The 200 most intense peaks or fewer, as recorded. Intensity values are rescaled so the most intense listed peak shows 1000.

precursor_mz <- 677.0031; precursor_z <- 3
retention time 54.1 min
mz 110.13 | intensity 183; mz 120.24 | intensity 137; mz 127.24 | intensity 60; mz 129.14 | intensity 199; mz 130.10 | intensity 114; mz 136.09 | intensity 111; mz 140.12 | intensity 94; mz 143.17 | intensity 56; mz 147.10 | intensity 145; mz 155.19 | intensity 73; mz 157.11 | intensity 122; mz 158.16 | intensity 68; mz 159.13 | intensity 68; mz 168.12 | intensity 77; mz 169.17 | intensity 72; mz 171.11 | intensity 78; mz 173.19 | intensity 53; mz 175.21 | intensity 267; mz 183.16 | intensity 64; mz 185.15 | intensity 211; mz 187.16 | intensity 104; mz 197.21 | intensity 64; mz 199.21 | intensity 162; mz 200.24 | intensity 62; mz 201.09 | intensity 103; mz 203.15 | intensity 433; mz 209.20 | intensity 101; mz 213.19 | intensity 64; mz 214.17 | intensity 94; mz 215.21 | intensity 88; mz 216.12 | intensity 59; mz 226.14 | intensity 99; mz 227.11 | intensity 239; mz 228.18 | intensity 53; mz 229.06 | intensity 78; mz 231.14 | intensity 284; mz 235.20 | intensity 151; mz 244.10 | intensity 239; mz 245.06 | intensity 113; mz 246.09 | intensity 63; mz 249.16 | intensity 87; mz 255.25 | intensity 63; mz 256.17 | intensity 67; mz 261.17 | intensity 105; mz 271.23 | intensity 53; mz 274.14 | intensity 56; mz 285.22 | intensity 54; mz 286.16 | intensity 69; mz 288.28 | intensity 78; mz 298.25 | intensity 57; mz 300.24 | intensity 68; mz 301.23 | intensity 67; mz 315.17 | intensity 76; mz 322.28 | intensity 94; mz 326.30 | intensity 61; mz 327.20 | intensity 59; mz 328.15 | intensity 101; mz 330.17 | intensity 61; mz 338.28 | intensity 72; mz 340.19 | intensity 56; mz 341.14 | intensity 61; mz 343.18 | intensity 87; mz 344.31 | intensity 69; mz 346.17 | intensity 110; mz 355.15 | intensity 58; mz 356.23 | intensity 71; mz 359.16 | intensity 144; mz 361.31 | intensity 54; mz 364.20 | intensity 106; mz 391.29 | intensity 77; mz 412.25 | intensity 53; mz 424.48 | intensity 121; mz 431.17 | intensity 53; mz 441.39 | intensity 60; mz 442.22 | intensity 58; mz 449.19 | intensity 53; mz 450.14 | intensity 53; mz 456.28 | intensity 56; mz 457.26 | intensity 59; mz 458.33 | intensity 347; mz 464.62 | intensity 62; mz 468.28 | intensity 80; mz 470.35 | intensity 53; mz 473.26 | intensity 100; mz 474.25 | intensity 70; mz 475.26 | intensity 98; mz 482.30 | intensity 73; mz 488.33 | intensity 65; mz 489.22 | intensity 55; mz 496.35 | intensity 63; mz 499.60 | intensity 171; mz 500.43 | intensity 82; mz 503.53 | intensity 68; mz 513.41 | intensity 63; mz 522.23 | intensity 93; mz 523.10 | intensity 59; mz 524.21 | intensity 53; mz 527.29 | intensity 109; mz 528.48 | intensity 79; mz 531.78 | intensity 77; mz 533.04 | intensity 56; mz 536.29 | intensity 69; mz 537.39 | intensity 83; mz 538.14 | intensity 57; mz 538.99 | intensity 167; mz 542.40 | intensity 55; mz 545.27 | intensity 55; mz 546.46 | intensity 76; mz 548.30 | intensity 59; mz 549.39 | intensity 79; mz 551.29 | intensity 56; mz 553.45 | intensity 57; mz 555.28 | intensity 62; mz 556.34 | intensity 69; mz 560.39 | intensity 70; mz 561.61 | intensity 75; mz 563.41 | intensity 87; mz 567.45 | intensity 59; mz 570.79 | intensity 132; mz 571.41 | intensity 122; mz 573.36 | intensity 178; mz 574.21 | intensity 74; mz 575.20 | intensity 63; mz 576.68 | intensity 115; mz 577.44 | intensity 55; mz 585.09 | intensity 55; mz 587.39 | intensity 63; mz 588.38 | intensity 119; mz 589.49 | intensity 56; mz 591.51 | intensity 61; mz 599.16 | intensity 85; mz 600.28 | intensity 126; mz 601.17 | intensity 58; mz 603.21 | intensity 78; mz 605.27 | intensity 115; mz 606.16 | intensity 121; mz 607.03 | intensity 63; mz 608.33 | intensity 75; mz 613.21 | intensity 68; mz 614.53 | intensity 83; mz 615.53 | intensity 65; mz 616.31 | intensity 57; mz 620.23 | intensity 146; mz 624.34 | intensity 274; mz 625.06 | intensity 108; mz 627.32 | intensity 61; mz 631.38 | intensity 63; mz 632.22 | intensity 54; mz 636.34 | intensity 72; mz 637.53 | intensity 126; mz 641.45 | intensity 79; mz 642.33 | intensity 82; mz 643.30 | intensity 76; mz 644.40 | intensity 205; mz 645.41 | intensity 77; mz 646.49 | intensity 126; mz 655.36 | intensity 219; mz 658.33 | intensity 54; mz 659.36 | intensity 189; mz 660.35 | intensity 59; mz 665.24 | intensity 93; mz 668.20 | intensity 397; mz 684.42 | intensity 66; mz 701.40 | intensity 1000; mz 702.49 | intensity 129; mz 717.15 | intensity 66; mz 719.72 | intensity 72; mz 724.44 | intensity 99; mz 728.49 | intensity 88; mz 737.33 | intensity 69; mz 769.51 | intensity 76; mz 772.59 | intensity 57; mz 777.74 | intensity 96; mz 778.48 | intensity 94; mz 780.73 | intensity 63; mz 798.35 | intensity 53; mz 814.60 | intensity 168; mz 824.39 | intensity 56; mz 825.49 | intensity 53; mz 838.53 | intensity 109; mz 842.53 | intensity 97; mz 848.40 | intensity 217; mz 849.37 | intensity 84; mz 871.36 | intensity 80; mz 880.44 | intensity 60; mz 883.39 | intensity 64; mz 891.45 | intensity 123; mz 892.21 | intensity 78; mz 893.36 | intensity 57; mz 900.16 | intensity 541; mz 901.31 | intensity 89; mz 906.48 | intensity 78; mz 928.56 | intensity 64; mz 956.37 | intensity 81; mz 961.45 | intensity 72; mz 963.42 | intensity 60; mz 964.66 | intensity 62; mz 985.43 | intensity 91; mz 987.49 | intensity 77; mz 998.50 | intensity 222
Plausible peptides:
1. TEDEVRQENNLGADVALR (near certain, 99%)
Modified residues: none
Formula: C82H137N27O33
Mass error: +0.1 ppm
Intensity explained: 23%
Observed mass: 2027.987 Da
Residues whose order the peaks leave open: T1-E2, R6-E8
Interpreted peaks:
157.11  y1-H2O
175.21  y1
203.15  a2
231.14  b2
288.28  y2
328.15  b3-H2O
346.17  b3
359.16  y3
458.33  y4
475.26  b4
573.36  y5
644.40  y6
645.41  y6 isotope
701.40  y7
702.49  y7 isotope
728.49  y13²⁺
814.60  y8
842.53  y15²⁺
871.36  b16²⁺
900.16  y16²⁺
928.56  y9
987.49  b8

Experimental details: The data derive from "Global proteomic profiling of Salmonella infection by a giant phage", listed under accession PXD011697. Organism(s): Salmonella phage SPN3US. Sample conditions: material: cells; medium: M9CA medium with glucose. The protease here was trypsin. Run on Orbitrap Fusion Lumos. Fragments were measured at unit resolution, so match them within 0.5 m/z.